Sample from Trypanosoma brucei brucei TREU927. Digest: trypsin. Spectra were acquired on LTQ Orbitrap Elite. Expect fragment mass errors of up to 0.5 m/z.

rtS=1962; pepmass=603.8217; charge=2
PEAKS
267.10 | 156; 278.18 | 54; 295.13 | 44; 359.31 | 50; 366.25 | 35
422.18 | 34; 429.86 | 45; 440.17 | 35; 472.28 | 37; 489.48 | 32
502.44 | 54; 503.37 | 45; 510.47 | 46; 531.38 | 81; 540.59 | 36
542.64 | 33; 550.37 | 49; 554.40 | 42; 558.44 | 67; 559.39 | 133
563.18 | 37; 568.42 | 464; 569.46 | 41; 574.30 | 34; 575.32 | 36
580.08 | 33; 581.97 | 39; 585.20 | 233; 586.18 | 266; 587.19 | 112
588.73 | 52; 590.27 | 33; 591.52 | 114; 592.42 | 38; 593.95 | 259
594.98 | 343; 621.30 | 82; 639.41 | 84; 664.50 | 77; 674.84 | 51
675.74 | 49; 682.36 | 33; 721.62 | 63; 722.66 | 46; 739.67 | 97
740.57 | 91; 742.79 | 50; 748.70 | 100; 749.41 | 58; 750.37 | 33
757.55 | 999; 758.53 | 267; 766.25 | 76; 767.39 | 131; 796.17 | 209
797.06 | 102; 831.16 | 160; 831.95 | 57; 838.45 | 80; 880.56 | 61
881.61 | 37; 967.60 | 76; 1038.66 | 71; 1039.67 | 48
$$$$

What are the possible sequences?
APASLQEYLSK, probability 99%

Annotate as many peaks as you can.
- y4, 510.47
- y5, 639.41
- y6, 767.39
- y7, 880.56
- y8, 967.60
- y9, 1038.66
- b5, 440.17
- b6, 568.42
- y5-18, 621.30
- y6-18, 749.41
- y10-18^2, 559.39
- b6-18, 550.37
- precursor-18^2, 594.98
- b6 13C, 569.46
- y7 13C, 881.61
- y9 13C, 1039.67

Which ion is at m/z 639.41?
At m/z 639.41: y5, corresponding to the last 5 residues (EYLSK), charge 1+.